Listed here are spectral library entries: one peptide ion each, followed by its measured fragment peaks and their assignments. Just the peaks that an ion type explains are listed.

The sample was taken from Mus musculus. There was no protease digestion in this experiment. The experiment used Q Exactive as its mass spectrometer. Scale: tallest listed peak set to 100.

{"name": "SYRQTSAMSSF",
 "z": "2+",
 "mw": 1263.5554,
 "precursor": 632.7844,
 "msms": [[1012.451, 42.7, "b9"], [994.437, 26.8, "b9-H2O"], [984.455, 35.2, "a9"], [925.419, 85.0, "b8"], [897.423, 59.3, "a8"], [794.378, 89.9, "b7"], [776.369, 21.1, "b7-H2O"], [766.383, 47.6, "a7"], [723.340, 23.2, "b6"], [253.118, 73.5, "y2"], [166.086, 100.0, "y1"], [136.076, 35.3, "immonium Y"], [120.081, 83.8, "immonium F"], [104.053, 47.8, "immonium M"]]}
Match probability: 99%

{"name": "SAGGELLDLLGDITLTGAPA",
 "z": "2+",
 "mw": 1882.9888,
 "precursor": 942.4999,
 "msms": [[1337.694, 4.8, "b14-H2O"], [1254.662, 1.9, "b13"], [1141.565, 4.5, "b12"], [969.521, 3.6, "b10"], [951.513, 2.4, "b10-H2O"], [856.436, 5.0, "b9"], [838.427, 4.3, "b9-H2O"], [743.354, 4.3, "b8"], [725.347, 3.1, "b8-H2O"], [628.330, 4.6, "b7"], [610.318, 2.9, "b7-H2O"], [515.245, 3.3, "b6"], [497.234, 4.4, "b6-H2O"], [402.161, 2.8, "b5"], [384.149, 3.3, "b5-H2O"], [357.178, 1.5, "internal GGEL"], [342.202, 1.5, "internal LLD"], [258.144, 2.6, "y3"], [187.107, 100.0, "y2"], [159.076, 2.1, "b2"]]}
Match probability: 99%